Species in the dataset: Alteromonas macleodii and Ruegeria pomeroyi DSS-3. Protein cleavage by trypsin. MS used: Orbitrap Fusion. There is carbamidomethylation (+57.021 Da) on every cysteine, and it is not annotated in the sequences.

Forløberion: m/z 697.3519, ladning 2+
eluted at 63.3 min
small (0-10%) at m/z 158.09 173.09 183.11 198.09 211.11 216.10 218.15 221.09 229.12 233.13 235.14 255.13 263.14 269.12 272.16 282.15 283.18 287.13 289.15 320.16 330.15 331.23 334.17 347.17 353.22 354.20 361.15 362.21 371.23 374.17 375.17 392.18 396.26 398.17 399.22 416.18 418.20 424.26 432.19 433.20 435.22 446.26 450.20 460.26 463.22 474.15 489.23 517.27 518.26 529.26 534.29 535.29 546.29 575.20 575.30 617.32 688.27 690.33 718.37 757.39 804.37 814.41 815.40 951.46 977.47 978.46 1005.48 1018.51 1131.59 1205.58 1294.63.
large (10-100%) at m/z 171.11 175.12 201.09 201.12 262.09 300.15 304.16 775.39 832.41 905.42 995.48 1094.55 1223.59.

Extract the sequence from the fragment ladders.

For the precursor at m/z 697.3519 in charge state 2+, the neutral mass is 1392.689 Da.

y-ion ladder, read starting at the C-terminus, from H2O plus a proton (19.018):
y1 175.12: +156.10 = R
y2 304.16: +129.04 = E
y3 433.20: +129.04 = E
y4 546.29: +113.09 = L/I
y5 617.32: +71.03 = A
y6 718.37: +101.05 = T
y7 775.39: +57.02 = G
y8 832.41: +57.02 = G
y9 995.48: +163.07 = Y
y10 1094.55: +99.07 = V
y11 1223.59: +129.04 = E
y12 1294.63: +71.04 = A
Mass difference, last y ion to MH+: 99.07 = V

b series (read from the N-terminus; start 1.007, a proton):
b2 171.11: +170.10 = possibly A + V, or G + L/I (order not shown)
b3 300.15: +129.04 = E
b4 399.22: +99.07 = V

The matching peptide is VAEVYGGTAIEER; 1392.689 Da is its calculated mass. Note that the steps do not separate L from I.

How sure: confident
Peaks accounted for: y9 at 995.48; y8 at 832.41; b3 at 300.15; b2 at 171.11; y10 at 1094.55; y7 at 775.39; y2 at 304.16; internal AE at 201.09; y1 at 175.12; internal EV-CO at 201.12; y11 at 1223.59; a4 at 371.23; b4 at 399.22; y5 at 617.32; internal EV at 229.12; y3 at 433.20; a3 at 272.16; internal VY at 263.14; y4 at 546.29; internal VY-CO at 235.14; y6 at 718.37; internal AEVY at 463.22; y9-H2O isotope at 978.46; y8-H2O at 814.41; y12 at 1294.63; y2-NH3 at 287.13; y9-H2O at 977.47; internal TA at 173.09; internal GGT-H2O at 198.09; y11-H2O at 1205.58; y3-NH3 at 416.18; internal EV-H2O at 211.11; y1-NH3 at 158.09; internal EVY-H2O at 374.17; b3-H2O at 282.15; y9-H2O(2+) at 489.23; internal YG at 221.09; y4-NH3 at 529.26; internal EVY at 392.18; internal GGT at 216.10; y7-H2O at 757.39; internal VYG at 320.16
Likely interfering peptide: GGM(ox)ILTNDEDIAK/2 at m/z 696.84, with y2 at 218.15; b3 at 262.09; y3 at 331.23; b4 at 375.17; y6 at 690.33; y7 at 804.37; y8 at 905.42; y9 at 1018.51; y10 at 1131.59